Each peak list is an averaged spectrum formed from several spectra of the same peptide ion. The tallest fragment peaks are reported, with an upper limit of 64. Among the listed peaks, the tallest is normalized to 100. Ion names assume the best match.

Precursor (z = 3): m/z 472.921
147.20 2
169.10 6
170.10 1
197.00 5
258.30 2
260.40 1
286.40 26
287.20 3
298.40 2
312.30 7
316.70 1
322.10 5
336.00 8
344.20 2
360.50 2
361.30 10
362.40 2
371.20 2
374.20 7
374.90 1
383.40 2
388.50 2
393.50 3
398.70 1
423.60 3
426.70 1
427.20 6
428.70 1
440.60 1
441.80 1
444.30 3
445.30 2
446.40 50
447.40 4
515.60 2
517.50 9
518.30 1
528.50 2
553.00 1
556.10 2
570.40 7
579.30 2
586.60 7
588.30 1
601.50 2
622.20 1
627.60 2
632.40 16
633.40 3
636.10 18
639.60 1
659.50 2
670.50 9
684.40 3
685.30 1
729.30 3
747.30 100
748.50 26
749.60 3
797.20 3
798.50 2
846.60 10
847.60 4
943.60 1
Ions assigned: 517.50 y4, 632.40 y5 +D, 747.30 y6 +D, 374.20 y6 2+, 846.60 y7 +V, 361.30 b3 +RFG, 670.50 b6 +IPV, 336.00 b6 2+, 393.50 b7 2+ +D, 579.30 b10 2+ +DEQ, 636.10 b11 2+ +I, 344.20 b3-NH3, 570.40 b10-H2O 2+, 446.40 a4, 286.40 b5 2+ or b2-H2O, 362.40 b3 M+1, 633.40 y5 M+1, 847.60 y7 M+1
ID: RFGIPVDDEQIK
Assignment confidence: very strong, 99%
Matched intensity: 68%; Bond coverage: 7 of 11; From protein: Protein mlo1 (mlo1, O74871); Location: 155-166; Species: Schizosaccharomyces pombe

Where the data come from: Taxon: Schizosaccharomyces pombe. Fragmentation | CID. Low-resolution MS/MS; allow 0.5 m/z on fragment masses.